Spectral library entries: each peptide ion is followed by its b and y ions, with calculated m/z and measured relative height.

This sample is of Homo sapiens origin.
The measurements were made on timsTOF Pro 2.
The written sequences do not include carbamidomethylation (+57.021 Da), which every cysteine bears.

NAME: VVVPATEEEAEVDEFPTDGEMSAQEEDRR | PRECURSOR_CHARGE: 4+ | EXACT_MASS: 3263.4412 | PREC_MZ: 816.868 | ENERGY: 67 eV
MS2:
(175.119 240) <y1>
(199.144 233) <b2>
(288.148 123) <y4 2+>
(298.213 188) <b3>
(331.220 154) <y2>
(395.265 190) <b4>
(446.247 159) <y3>
(452.218 161) <y7 2+>
(466.302 168) <b5>
(561.254 156) <y9 2+>
(567.350 72) <b6>
(575.290 99) <y4>
(625.775 154) <y10 2+>
(654.286 461) <y11 2+>
(696.393 178) <b7>
(704.332 130) <y5>
(711.799 154) <y12 2+>
(762.323 238) <y13 2+>
(810.850 1000) <y14 2+>
(825.435 238) <b8>
(832.391 127) <y6>
(884.384 322) <y15 2+>
(903.428 53) <y7>
(948.905 252) <y16 2+>
(954.478 113) <b9>
(990.460 151) <y8>
(1006.419 154) <y17 2+>
(1025.515 72) <b10>
(1055.953 185) <y18 2+>
(1120.474 123) <y19 2+>
(1121.500 75) <y9>
(1154.558 87) <b11>
(1155.993 149) <y20 2+>
(1253.626 50) <b12>
(1307.564 65) <y11>
(1349.557 127) <y23 2+>
(1523.639 72) <y13>
(1767.760 75) <y15>

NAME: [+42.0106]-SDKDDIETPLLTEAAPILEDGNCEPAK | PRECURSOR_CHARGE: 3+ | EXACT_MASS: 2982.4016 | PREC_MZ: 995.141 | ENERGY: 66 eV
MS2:
(603.226 800) <b5>
(671.819 1000) <y12 2+>
(716.310 425) <b6>
(775.340 862) <y7>
(845.352 913) <b7>
(946.400 737) <b8>
(1019.410 550) <y9>
(1132.494 288) <y10>
(1156.537 513) <b10>
(1269.621 225) <b11>
(1342.631 337) <y12>
(1641.785 125) <b15>

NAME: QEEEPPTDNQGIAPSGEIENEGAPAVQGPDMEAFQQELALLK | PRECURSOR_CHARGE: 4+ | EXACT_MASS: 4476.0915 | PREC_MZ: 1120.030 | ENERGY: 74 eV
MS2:
(258.108 227) <b2>
(260.197 508) <y2>
(373.281 570) <y3>
(387.151 727) <b3>
(444.318 602) <y4>
(516.194 469) <b4>
(545.319 234) <y9 2+>
(557.402 250) <y5>
(580.837 469) <y10 2+>
(613.246 320) <b5>
(645.359 469) <y11 2+>
(686.445 445) <y6>
(710.299 234) <b6>
(768.392 383) <y13 2+>
(811.347 94) <b7>
(814.503 258) <y7>
(816.919 430) <y14 2+>
(845.429 594) <y15 2+>
(909.459 531) <y16 2+>
(926.374 484) <b8>
(942.562 258) <y8>
(994.512 86) <y18 2+>
(1040.417 344) <b9>
(1043.038 383) <y19 2+>
(1078.556 336) <y20 2+>
(1089.630 305) <y9>
(1107.067 781) <y21 2+>
(1160.667 523) <y10>
(1168.475 250) <b10>
(1225.497 531) <b11>
(1228.610 219) <y23 2+>
(1289.710 555) <y11>
(1338.581 1000) <b12>
(1349.673 70) <y25 2+>
(1409.618 320) <b13>
(1420.750 484) <y12>
(1506.671 336) <b14>
(1534.748 461) <y29 2+>
(1535.777 188) <y13>
(1570.266 320) <y30 2+>
(1632.830 297) <y14>
(1689.852 281) <y15>
(1817.910 219) <y16>
(1916.979 422) <y17>

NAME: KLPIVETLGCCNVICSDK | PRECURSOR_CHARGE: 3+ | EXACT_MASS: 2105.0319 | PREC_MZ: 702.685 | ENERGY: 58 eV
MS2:
(242.186 500) <b2>
(262.140 517) <y2>
(349.172 658) <y3>
(452.323 358) <b4>
(498.218 633) <y8 2+>
(509.202 742) <y4>
(551.392 683) <b5>
(622.286 800) <y5>
(636.328 767) <b11 2+>
(663.286 358) <y11 2+>
(680.434 1000) <b6>
(721.355 550) <y6>
(781.482 200) <b7>
(835.398 617) <y7>
(951.587 92) <b9>
(989.476 208) <y17 2+>
(995.428 350) <y8>
(1111.618 308) <b10>
(1155.459 200) <y9>
(1212.481 433) <y10>
(1325.565 75) <y11>
(1426.612 75) <y12>
(1555.655 92) <y13>
(1654.723 450) <y14>